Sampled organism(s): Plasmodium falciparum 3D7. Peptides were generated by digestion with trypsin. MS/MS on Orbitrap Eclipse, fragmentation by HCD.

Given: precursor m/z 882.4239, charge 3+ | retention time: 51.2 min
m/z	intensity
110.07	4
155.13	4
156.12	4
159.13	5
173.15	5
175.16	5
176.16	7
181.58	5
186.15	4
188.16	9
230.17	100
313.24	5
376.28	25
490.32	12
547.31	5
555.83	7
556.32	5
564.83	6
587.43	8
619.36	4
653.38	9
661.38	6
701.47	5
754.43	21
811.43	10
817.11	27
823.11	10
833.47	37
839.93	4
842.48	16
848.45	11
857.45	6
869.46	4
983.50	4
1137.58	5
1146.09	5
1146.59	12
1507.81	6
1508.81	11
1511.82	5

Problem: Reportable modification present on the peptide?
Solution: Yes. What should be reported: a TMT 6/10/11-plex tag on the N-terminus, a TMT 6/10/11-plex tag on K1, phosphorylation on S3, phosphorylation on S4 and a TMT 6/10/11-plex tag on K15.

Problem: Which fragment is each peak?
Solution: 376.28 = y1, 490.32 = y2, 653.38 = y3, 754.43 = y4, 869.46 = y5, 983.50 = y6, 587.43 = b1, 701.47 = b2, 230.17 = intact tag

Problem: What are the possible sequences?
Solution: [TMT6plex]-K[TMT6plex]NS[Phospho]S[Phospho]RDELNNDTYNK[TMT6plex]
Estimated confidence: 0.98